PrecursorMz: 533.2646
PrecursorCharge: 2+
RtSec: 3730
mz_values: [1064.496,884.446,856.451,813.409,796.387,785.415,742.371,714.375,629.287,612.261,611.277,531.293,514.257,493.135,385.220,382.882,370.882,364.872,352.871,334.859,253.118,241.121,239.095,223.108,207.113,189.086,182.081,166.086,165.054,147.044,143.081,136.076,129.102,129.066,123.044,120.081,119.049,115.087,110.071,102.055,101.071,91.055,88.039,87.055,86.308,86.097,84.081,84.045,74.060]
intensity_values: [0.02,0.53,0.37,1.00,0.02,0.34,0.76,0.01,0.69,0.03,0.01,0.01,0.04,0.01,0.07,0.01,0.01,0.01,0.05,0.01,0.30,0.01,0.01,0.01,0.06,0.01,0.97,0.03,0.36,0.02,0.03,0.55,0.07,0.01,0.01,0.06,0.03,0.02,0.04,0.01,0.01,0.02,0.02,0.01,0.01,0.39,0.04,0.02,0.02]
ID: RLDEDLAAY
ID confidence: near certain, 99%
Modifications: none
Chemical formula: C46H72N12O17
Precursor mass error: +0.8 ppm
Cleavages seen: 6 of 8
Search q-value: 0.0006
Protein match: 2',3'-cyclic-nucleotide 3'-phosphodiesterase (CNP, P09543)
Location: 102-110
Protein's organism: Homo sapiens
Fragment matches:
84.045 imm. E-H2O
86.097 imm. L/I
88.039 imm. D
102.055 imm. E
115.087 int. AA-CO
136.076 imm. Y
143.081 int. AA
182.081 y1
253.118 y2
385.220 b3
514.257 b4
611.277 b5-H2O
612.261 b5-NH3
629.287 b5
714.375 a6
742.371 b6
785.415 a7
796.387 b7-NH3
813.409 b7
856.451 a8
884.446 b8

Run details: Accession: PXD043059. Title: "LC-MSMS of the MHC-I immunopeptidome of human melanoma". Biological source: Homo sapiens. Sample conditions: extract: MHC class I immunoprecipitated peptides. Protease digestion: not performed. The spectra were recorded on orbitrap.